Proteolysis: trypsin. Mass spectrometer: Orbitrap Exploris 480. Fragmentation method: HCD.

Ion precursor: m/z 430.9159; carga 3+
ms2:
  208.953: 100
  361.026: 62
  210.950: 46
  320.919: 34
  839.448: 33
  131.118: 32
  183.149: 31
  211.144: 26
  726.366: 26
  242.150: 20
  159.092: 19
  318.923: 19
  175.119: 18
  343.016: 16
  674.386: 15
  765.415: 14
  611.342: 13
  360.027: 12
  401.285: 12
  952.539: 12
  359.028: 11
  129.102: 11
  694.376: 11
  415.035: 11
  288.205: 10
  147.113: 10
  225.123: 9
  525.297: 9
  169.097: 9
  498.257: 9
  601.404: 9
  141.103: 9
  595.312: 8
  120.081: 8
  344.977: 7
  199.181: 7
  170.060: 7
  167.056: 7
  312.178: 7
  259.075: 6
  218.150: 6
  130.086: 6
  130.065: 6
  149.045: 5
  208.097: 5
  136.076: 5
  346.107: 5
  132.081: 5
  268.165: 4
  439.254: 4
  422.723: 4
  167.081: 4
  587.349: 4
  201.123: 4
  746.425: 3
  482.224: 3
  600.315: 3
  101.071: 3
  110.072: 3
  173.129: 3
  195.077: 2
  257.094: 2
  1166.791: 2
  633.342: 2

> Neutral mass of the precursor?
Neutral mass: 1289.726 Da; formula: (m/z − 1.00728) × 3.

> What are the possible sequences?
LQPLIDLWHR
How sure: very strong, 99%

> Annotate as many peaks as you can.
{"839.45": "y6", "726.37": "y5", "242.15": "b2", "159.09": "Imm-W", "175.12": "y1", "611.34": "y4", "952.54": "y7", "225.12": "b2-NH3", "525.30": "y8++", "498.26": "y3", "312.18": "y2", "439.25": "PLID internal", "101.07": "Imm-Q", "110.07": "Imm-H"}

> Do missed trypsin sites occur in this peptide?
Missed cleavages: none.

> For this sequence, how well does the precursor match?
The m/z should be 430.9154 in theory, so the error is +1.1 ppm.